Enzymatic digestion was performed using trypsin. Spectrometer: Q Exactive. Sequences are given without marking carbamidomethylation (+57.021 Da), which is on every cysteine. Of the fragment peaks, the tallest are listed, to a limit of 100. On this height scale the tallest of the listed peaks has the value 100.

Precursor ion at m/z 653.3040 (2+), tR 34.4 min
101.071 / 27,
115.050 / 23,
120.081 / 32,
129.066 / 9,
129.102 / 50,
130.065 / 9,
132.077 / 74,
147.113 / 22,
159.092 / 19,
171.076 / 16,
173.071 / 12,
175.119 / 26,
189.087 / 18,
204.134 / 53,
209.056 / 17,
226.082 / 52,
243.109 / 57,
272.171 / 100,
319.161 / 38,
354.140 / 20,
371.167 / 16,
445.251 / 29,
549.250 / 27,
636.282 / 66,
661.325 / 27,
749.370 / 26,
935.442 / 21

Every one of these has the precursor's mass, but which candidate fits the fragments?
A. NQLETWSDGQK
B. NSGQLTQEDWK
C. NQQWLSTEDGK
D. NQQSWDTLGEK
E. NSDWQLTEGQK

C, namely NQQWLSTEDGK. The number of matched b and y ions is 2 for A, 1 for B, 9 for C, 4 for D and 1 for E.

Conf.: confident
Fragment annotation:
636.282: y6
243.109: b2
204.134: y2
226.082: b2-NH3
129.102: y1-H2O
319.161: y3
549.250: y5
101.071: imm(Q)
749.370: y7
147.113: y1
935.442: y8
354.140: b3-NH3
159.092: imm(W)
189.087: int ST
371.167: b3
171.076: int ST-H2O